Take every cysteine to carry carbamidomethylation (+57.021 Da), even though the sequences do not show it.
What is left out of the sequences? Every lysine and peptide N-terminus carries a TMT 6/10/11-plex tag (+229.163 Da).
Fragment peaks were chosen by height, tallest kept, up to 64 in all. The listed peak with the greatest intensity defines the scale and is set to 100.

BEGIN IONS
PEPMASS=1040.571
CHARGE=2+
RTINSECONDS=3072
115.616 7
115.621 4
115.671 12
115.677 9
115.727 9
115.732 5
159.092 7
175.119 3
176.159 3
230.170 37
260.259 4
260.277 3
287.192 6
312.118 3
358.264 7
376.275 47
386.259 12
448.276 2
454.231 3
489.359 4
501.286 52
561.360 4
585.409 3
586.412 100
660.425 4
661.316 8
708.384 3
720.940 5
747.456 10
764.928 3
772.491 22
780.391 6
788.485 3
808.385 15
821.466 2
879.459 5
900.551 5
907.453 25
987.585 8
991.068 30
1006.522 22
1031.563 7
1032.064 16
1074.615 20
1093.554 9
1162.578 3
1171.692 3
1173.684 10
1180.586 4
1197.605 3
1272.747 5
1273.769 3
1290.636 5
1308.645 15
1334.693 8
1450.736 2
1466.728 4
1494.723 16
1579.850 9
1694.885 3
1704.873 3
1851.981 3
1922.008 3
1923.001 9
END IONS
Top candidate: GVDCFVVSSQWPLK [confident]
Modifications: only the fixed ones; Chemical formula: C90[13C]8H152N20[15N]2O25S; Monoisotopic mass: 2079.1229 Da; Explained intensity: 76%; Cleavages seen: 13 of 13; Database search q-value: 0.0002; Observed mass: 2079.127 Da
Identified fragments: {"imm. W": 159.092, "whole tag": 230.170, "b1": 287.192, "a2": 358.264, "y1": 376.275, "b2": 386.259, "y2": 489.359, "b3": 501.286, "y3": 586.412, "b4": 661.316, "y4": 772.491, "a5": 780.391, "b5": 808.385, "a6": 879.459, "y5": 900.551, "b6": 907.453, "y6": 987.585, "b7": 1006.522, "p-H2O^2+": 1031.563, "p-NH3^2+": 1032.064, "y7": 1074.615, "b8": 1093.554, "b9-H2O": 1162.578, "y8": 1173.684, "b9": 1180.586, "y9": 1272.747, "b10-H2O": 1290.636, "b10": 1308.645, "a11": 1466.728, "b11": 1494.723, "y11": 1579.850, "y12": 1694.885, "b13": 1704.873}

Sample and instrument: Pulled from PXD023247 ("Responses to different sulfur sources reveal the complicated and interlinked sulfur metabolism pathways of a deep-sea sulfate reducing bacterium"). Organism: Oceanidesulfovibrio marinus. Recorded for this sample: run type: fraction series; strain: CS1; material: cells. Digestion of the proteins employed trypsin. The instrument was Q Exactive Plus, and the fragmentation method was HCD.